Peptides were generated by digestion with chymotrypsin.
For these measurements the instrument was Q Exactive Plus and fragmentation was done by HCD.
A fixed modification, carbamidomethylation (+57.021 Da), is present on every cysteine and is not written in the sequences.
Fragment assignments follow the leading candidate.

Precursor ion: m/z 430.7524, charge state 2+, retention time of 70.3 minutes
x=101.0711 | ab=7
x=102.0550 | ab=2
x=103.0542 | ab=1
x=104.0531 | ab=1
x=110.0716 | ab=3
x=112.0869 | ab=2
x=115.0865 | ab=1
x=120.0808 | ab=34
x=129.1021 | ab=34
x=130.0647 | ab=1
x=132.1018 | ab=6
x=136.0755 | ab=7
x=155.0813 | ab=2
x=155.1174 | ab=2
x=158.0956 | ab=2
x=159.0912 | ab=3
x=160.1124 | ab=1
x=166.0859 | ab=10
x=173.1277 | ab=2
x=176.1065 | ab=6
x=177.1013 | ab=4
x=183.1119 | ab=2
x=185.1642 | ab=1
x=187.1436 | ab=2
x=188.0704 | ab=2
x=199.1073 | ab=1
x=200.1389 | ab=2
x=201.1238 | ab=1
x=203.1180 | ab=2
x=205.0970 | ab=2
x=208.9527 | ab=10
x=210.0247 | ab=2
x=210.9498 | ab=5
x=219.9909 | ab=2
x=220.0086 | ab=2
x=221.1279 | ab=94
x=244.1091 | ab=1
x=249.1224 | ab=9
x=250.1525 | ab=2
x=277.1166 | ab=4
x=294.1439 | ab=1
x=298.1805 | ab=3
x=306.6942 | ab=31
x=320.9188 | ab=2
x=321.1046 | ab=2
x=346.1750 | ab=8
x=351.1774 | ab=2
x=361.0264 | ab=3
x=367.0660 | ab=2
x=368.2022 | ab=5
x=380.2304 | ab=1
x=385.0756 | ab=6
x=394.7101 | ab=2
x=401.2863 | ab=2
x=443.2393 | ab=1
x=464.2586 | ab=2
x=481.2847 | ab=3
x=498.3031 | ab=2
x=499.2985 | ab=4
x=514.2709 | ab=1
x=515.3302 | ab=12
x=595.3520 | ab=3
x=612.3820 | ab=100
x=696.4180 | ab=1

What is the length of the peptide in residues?
It has 7 residues.

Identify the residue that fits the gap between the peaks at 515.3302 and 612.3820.
Taking the difference yields 97.0518, in agreement with proline (P), residue mass 97.0528.

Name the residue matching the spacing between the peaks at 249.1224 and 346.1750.
Gap of 97.0526 observed, consistent with residue mass 97.0528 for proline (P).

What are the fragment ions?
132.1018: y1 +L | 401.2863: y3 +RL | 515.3302: y4 +N | 612.3820: y5 +P | 306.6942: y5²⁺ | 380.2304: y6²⁺ +F | 249.1224: b2 +TF | 346.1750: b3 +P | 498.3031: y4-NH3 | 595.3520: y5-NH3 | 298.1805: y5-NH3²⁺ | 221.1279: a2 | 368.2022: int(PNR) | 481.2847: int(PNRL) | 112.0869: imm(R-NH3) | 120.0808: imm(F)

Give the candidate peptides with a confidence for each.
* TFPNRLL 0.99

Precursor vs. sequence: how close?
Calculated m/z 430.7531 implies an error of -1.6 ppm.

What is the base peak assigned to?
The identity of the m/z 612.3820 peak is y5: the last 5 residues (PNRLL), charge 1+.

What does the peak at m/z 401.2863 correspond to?
m/z 401.2863 corresponds to y3, i.e. the last 3 residues (RLL), charge 1+.